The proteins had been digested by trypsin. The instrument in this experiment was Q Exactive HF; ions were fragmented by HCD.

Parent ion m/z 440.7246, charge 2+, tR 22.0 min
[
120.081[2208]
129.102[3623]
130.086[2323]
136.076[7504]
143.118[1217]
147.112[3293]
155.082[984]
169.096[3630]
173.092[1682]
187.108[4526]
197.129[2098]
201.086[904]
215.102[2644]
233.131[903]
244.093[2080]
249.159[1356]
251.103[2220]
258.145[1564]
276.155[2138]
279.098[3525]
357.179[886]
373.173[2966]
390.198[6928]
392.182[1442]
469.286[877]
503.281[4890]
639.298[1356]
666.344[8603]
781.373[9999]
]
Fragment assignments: 147.112 = y1 +K | 276.155 = y2 +E | 390.198 = y3 +N | 503.281 = y4 +L | 666.344 = y5 +Y | 781.373 = y6 +D | 215.102 = b2 +VD | 129.102 = y1-H2O | 130.086 = y1-NH3 | 258.145 = y2-H2O | 373.173 = y3-NH3 | 187.108 = a2 | 244.093 = int(NE) | 251.103 = int(DY-CO) | 279.098 = int(DY) | 357.179 = int(LNE) | 392.182 = int(DYL) | 136.076 = Imm-Y
Shortlist:
  VDYLNEK | 99%
Modifications: none; Calculated monoisotopic mass: 879.4338 Da; Mass error: +1.0 ppm; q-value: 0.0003; Observed mass: 879.435 Da